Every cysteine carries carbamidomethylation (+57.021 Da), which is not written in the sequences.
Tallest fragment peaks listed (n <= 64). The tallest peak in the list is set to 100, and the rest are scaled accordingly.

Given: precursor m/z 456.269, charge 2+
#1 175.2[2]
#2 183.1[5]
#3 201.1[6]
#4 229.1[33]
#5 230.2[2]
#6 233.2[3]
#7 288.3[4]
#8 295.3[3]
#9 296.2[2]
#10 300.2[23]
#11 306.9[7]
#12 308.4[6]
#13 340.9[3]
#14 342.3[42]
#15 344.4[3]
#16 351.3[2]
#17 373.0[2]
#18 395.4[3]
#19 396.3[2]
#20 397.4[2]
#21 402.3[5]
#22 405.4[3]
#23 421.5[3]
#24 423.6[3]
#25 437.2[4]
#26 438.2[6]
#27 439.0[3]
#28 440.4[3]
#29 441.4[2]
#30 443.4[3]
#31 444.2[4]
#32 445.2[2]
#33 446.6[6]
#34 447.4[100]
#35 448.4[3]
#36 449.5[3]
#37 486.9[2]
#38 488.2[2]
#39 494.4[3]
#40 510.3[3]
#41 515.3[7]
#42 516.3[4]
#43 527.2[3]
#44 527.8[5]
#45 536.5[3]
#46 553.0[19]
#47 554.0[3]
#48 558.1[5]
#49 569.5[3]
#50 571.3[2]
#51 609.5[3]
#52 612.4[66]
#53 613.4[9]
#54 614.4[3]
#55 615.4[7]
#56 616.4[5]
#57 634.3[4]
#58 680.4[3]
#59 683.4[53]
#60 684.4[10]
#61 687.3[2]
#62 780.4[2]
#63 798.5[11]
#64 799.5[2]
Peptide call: IDAPLNIR (99%)
Mods: none; Calculated mass: 910.5236 Da; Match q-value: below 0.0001; Order not fixed by the main ion series: none
Matched peaks:
* 175.2 = y1
* 201.1 = a2
* 229.1 = b2
* 288.3 = y2
* 300.2 = b3
* 342.3 = y6^2
* 402.3 = y3
* 447.4 = prec-18^2
* 510.3 = b5
* 515.3 = y4
* 612.4 = y5
* 613.4 = y5 isotope
* 683.4 = y6
* 684.4 = y6 isotope
* 780.4 = y7-18
* 798.5 = y7
* 799.5 = y7 isotope

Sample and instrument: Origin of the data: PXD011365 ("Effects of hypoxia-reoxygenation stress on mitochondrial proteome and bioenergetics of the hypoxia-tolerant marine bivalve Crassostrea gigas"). organism=Magallana gigas. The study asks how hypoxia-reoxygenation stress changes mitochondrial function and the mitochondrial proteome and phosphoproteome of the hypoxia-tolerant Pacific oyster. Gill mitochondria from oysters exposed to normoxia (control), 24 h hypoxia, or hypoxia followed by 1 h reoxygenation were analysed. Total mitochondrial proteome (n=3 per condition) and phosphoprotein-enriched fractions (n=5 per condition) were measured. Protease: trypsin. Expect fragment mass errors of up to 0.5 m/z.